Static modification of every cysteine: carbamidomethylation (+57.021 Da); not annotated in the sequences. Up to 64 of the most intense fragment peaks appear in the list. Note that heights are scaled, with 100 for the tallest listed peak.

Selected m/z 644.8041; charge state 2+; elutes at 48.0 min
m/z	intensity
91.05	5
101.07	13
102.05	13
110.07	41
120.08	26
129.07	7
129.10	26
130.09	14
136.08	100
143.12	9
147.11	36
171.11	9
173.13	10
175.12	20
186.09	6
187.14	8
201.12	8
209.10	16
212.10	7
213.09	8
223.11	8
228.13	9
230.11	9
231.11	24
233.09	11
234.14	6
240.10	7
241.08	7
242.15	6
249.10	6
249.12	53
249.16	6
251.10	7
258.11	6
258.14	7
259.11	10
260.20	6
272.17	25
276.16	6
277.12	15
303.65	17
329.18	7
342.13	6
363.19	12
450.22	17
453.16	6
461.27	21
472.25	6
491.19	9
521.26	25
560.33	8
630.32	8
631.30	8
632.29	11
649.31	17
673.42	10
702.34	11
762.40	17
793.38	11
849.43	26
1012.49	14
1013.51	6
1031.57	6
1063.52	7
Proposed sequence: EFYSLQASSEK - very strong, 99%
Modified residues: none | Molecular formula: C57H85N13O21 | Theoretical neutral mass: 1287.5983 Da | Mass error: -3.6 ppm | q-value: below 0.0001 | Source protein: Progesterone-induced-blocking factor 1 (PIBF1, Q8WXW3)
Fragment assignments: 136.08: Y immonium, 249.12: a2, 147.11: y1, 129.10: y1-H2O, 120.08: F immonium, 849.43: y8, 521.26: y5, 450.22: y4, 762.40: y7, 649.31: y6, 277.12: b2, 130.09: y1-NH3, 1012.49: y9, 102.05: a1, 101.07: Q immonium, 363.19: y3, 233.09: internal-YS-H2O, 632.29: y6-NH3, 259.11: b2-H2O, 173.13: internal-SL-CO, 201.12: internal-SL, 631.30: y6-H2O, 223.11: internal-YS-CO, 258.14: y2-H2O, 251.10: internal-YS, 329.18: internal-SLQ, 242.15: internal-LQ, 276.16: y2

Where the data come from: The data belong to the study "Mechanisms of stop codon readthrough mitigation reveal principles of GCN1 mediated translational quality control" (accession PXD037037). The study covers Caenorhabditis elegans and Homo sapiens. Proteins were digested with trypsin. Data were collected with HCD fragmentation on Q Exactive HF.